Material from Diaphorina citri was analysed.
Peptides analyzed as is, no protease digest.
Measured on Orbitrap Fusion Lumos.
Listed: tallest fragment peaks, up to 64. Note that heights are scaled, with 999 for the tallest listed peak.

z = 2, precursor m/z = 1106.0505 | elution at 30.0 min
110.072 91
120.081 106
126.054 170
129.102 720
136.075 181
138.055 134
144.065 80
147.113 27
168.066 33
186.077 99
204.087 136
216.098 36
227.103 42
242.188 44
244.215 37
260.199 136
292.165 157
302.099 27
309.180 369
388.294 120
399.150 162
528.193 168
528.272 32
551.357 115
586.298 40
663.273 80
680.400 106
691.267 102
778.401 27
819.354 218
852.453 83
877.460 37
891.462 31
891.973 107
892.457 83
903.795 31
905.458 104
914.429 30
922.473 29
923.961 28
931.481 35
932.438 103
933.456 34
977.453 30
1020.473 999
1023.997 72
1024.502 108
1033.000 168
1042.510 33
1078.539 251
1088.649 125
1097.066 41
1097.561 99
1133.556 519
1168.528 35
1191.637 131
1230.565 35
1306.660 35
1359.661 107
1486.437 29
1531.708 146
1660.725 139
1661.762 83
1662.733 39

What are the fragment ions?
147.113 → y1 +K
260.199 → y2 +L
388.294 → y3 +K
551.357 → y4 +Y
680.400 → y5 +E
852.453 → y7 +GD
1078.539 → y9 +PE
1191.637 → y10 +I
1306.660 → y11 +D
891.462 → y15++
216.098 → b3 +SGA
586.298 → b6 +VDR
905.458 → b9 +GYV
1020.473 → b10 +D
1133.556 → b11 +I
1359.661 → b13 +PE
1531.708 → b15 +GD
1033.000 → b19++
129.102 → y1-H2O
242.188 → y2-H2O
778.401 → y6-NH3
1023.997 → b19-H2O++
1024.502 → b19-NH3++
877.460 → a9
1097.066 → precursor-H2O++
227.103 → internal PE
292.165 → internal YK
302.099 → internal EGD
399.150 → internal PEGD
528.193 → internal PEGDE
136.075 → immonium Y
1097.561 → precursor-H2O++ isotope

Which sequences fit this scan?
{"SGAVDRGYVDIPEGDEYKLK": 0.99}

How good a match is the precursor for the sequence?
The calculated value is m/z 1106.0500, and the resulting error is +0.4 ppm.

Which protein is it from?
Cathepsin L-like protein (A0A6G7S618), residues 223 to 242; number of other genes with the same peptide: 1.